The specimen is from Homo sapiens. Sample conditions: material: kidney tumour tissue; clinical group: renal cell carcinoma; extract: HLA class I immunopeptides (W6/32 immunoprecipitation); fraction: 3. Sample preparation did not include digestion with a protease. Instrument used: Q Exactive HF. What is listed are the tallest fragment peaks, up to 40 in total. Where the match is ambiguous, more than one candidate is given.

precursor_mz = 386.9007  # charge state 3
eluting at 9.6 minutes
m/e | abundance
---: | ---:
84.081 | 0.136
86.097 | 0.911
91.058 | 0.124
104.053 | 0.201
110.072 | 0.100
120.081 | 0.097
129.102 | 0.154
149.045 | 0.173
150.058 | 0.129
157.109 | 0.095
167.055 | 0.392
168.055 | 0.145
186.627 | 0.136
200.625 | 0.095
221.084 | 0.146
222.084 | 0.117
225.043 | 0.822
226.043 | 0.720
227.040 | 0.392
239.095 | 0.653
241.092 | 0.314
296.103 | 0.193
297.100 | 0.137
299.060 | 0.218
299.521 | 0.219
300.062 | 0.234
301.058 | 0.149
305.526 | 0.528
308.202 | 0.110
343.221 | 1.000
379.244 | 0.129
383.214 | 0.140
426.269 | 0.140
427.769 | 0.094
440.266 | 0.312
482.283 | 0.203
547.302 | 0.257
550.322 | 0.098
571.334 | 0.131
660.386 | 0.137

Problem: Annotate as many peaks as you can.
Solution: 150.058 [y1 +M], 547.302 [y4 +QRI], 660.386 [y5 +L], 157.109 [b2²⁺ +RR], 200.625 [b3²⁺ +S], 383.214 [b3-NH3], 482.283 [b4-NH3], 440.266 [b7-NH3²⁺], 86.097 [imm(L/I)], 104.053 [imm(M)]

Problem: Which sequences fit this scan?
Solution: RRSVLQRIM, high, 99%

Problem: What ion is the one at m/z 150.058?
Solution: The peak at m/z 150.058 comes from y1, that is, the last residue (M), charge 1+.

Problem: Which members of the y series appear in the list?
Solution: y1, y4 and y5.

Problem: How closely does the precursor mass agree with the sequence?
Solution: The calculated value is m/z 386.9011, and the resulting error is -1.1 ppm.